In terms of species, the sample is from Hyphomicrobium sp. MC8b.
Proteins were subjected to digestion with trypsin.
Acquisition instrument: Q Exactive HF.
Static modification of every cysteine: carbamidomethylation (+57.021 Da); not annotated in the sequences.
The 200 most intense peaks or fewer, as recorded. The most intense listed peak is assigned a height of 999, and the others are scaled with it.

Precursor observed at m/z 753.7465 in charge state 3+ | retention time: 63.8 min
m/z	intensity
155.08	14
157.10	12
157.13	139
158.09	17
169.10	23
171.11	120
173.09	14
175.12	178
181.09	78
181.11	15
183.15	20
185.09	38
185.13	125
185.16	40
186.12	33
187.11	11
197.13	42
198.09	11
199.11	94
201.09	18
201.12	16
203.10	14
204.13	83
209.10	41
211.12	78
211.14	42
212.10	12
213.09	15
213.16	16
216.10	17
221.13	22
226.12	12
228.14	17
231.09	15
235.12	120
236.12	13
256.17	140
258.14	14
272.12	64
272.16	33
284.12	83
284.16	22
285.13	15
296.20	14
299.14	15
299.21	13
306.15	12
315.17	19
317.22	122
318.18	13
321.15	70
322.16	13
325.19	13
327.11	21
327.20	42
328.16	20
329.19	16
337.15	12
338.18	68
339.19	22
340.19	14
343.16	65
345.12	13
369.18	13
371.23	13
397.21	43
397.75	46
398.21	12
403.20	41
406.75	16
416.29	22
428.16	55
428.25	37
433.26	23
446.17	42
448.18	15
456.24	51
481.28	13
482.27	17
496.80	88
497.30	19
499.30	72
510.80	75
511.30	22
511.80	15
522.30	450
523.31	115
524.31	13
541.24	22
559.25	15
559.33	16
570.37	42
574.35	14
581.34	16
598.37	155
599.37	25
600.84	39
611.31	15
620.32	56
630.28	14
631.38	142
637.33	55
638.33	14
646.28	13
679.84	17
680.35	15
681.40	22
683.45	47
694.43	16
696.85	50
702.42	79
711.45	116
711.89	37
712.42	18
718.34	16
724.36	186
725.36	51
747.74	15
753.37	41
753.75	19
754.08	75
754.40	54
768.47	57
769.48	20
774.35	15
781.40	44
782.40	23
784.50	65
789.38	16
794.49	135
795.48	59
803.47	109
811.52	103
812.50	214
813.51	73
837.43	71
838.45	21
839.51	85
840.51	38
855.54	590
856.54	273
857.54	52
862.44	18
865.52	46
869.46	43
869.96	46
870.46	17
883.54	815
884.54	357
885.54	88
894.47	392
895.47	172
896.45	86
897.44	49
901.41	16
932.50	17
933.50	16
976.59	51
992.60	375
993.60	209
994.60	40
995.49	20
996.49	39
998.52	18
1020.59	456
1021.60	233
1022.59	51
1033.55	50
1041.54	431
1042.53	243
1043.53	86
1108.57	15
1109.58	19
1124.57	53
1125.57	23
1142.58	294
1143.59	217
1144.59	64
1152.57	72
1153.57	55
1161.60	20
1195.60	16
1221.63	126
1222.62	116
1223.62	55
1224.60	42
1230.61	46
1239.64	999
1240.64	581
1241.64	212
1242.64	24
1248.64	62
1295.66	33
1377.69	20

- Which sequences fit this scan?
  ARTGIVLTAHPTFGLSDALYR
Confidence: 99%

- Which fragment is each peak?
  175.12 [y1+], 338.18 [y2+], 522.30 [y4+], 637.33 [y5+], 724.36 [y6+], 837.43 [y7+], 894.47 [y8+], 1041.54 [y9+], 1142.58 [y10+], 1239.64 [y11+], 620.32 [y11++], 228.14 [b2+], 329.19 [b3+], 499.30 [b5+], 598.37 [b6+], 711.45 [b7+], 812.50 [b8+], 406.75 [b8++], 883.54 [b9+], 1020.59 [b10+], 510.80 [b10++], 559.33 [b11++], 711.89 [b14++], 869.46 [b17++], 158.09 [y1-NH3+], 321.15 [y2-NH3+], 1124.57 [y10-H2O+], 1221.63 [y11-H2O+], 1222.62 [y11-NH3+], 611.31 [y11-H2O++], 679.84 [y12-H2O++], 211.12 [b2-NH3+], 369.18 [b4-NH3+], 481.28 [b5-H2O+], 482.27 [b5-NH3+], 581.34 [b6-NH3+], 694.43 [b7-NH3+], 794.49 [b8-H2O+], 397.75 [b8-H2O++], 865.52 [b9-H2O+], 433.26 [b9-H2O++], 600.84 [b12-H2O++], 570.37 [a6+], 683.45 [a7+], 784.50 [a8+], 855.54 [a9+], 992.60 [a10+], 747.74 [prec-H2O+++], 753.75 [prec+++], 155.08 [internal TA-H2O], 157.13 [internal AL-CO], 171.11 [internal GI], 173.09 [internal TA], 185.13 [internal AL], 185.16 [internal IV-CO], 199.11 [internal PT], 201.12 [internal LS], 209.10 [internal AH], 213.16 [internal IV], 235.12 [internal HP], 258.14 [internal GLS], 272.16 [internal TGI], 306.15 [internal TFG], 318.18 [internal FGL], 371.23 [internal TGIV], 403.20 [internal PTFG], 236.12 [internal HP iso1], 511.30 [b10++ iso1], 511.80 [b10++ iso2], 523.31 [y4+ iso1], 524.31 [y4+ iso2], 599.37 [b6+ iso1], 638.33 [y5+ iso1], 680.35 [y12-H2O++ iso1], 725.36 [y6+ iso1], 795.48 [b8-H2O+ iso1], 813.51 [b8+ iso1], 856.54 [a9+ iso1], 857.54 [a9+ iso2], 869.96 [b17++ iso1], 870.46 [b17++ iso2], 884.54 [b9+ iso1], 885.54 [b9+ iso2], 895.47 [y8+ iso1], 993.60 [a10+ iso1], 994.60 [a10+ iso2], 1021.60 [b10+ iso1], 1022.59 [b10+ iso2], 1042.53 [y9+ iso1], 1043.53 [y9+ iso2], 1125.57 [y10-H2O+ iso1], 1143.59 [y10+ iso1], 1144.59 [y10+ iso2], 1223.62 [y11-NH3+ iso1], 1240.64 [y11+ iso1], 1241.64 [y11+ iso2], 1242.64 [y11+ iso3]

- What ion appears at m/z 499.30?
  m/z 499.30 is assigned as b5+, that is, the first 5 residues (ARTGI), charge 1+.